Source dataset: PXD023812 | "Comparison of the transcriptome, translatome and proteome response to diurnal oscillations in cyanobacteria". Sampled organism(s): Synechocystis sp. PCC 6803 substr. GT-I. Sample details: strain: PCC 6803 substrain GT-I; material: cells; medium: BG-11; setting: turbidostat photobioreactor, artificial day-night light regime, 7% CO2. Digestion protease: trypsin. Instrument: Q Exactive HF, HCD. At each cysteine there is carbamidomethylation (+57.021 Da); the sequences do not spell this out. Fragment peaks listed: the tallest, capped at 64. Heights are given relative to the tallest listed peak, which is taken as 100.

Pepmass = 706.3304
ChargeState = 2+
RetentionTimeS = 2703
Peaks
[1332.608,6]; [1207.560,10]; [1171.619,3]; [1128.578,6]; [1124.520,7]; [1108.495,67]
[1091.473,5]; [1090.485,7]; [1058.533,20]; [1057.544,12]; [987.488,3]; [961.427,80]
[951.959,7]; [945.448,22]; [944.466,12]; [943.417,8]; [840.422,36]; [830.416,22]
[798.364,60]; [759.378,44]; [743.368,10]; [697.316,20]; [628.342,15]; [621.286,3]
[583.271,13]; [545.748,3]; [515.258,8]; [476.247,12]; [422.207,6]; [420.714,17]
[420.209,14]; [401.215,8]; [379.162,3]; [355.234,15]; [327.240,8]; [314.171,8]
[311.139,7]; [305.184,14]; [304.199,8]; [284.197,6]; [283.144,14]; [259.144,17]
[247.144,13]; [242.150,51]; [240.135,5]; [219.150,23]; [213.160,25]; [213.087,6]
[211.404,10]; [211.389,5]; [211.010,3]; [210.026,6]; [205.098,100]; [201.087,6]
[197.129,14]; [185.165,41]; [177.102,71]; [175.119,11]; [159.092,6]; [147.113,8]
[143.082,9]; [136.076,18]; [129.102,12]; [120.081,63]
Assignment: GFVFYTNYDSAK
How sure: very strong, 99%
Close rivals: none close
PTMs: none
Chemical formula: C67H90N14O20
Calculated mass: 1410.6456 Da
Mass error: +0.5 ppm
Share of listed intensity explained: 54%
Bonds covered: 9 of 11
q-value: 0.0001
Organism: Synechocystis sp.
Residues the ladder does not order: G1-F2, S10-A11
Peak labels:
* 205.10 = b2
* 961.43 = y8
* 177.10 = a2
* 1108.50 = y9
* 120.08 = immonium F
* 798.36 = y7
* 219.15 = internal FV-CO
* 697.32 = y6
* 136.08 = immonium Y
* 305.18 = y3
* 420.21 = y4
* 283.14 = internal FY-CO
* 583.27 = y5
* 247.14 = internal FV
* 129.10 = y1-H2O
* 1207.56 = y10
* 147.11 = y1
* 943.42 = y8-H2O
* 311.14 = internal FY
* 1090.49 = y9-H2O
* 1091.47 = y9-NH3
* 545.75 = y9-H2O²⁺
* 379.16 = internal YTN
Likely interfering peptide: AAVILNAPWGANSK (2+, m/z 706.39): b2 143.08, b3 242.15, b4 355.23, y5 476.25, y7 759.38, y8 830.42, y10 1057.54